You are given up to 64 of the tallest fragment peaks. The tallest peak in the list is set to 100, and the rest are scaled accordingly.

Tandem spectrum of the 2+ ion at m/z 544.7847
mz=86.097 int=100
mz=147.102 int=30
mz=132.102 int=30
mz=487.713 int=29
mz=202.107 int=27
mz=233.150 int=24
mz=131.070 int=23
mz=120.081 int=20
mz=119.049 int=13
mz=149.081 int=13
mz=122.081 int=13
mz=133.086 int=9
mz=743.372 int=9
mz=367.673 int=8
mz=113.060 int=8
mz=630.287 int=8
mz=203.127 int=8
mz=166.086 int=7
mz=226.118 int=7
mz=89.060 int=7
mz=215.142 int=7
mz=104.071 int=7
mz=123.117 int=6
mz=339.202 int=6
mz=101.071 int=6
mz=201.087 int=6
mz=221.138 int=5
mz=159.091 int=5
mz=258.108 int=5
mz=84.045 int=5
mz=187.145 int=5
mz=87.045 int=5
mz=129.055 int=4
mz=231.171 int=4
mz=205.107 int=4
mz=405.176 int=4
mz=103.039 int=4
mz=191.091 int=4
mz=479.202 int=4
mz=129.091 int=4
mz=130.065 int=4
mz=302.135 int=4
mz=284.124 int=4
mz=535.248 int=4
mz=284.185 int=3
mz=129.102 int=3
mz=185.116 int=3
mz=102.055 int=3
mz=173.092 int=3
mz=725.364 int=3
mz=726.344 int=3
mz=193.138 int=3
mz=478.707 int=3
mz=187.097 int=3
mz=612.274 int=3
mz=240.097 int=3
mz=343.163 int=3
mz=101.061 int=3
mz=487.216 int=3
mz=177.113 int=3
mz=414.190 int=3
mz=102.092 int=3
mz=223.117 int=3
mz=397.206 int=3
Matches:
* AETLWEQVL (confidence 90%)
Modified residues: none
Elemental formula: C50H77N11O16
Calculated monoisotopic mass: 1087.5550 Da
Matched intensity: 30%
Backbone bonds with an ion: 4 of 8
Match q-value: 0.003
Protein match: Atlastin-2 (ATL2, Q8NHH9)
Protein's organism: Homo sapiens
Neutral mass: 1087.555 Da
Fragment ions:
mz,ion
84.05,imm(E-H2O)
86.10,imm(L/I)
101.07,imm(Q)
102.06,imm(E)
132.10,y_1
159.09,imm(W)
173.09,a_2
201.09,b_2
231.17,y_2
284.12,b_3-H2O
302.14,b_3
397.21,b_4-H2O

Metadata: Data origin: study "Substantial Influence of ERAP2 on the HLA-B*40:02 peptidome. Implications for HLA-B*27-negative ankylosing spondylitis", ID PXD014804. Origin (species): Homo sapiens. Which protease was used? None; the peptides were measured undigested. Measured on Q Exactive (HCD).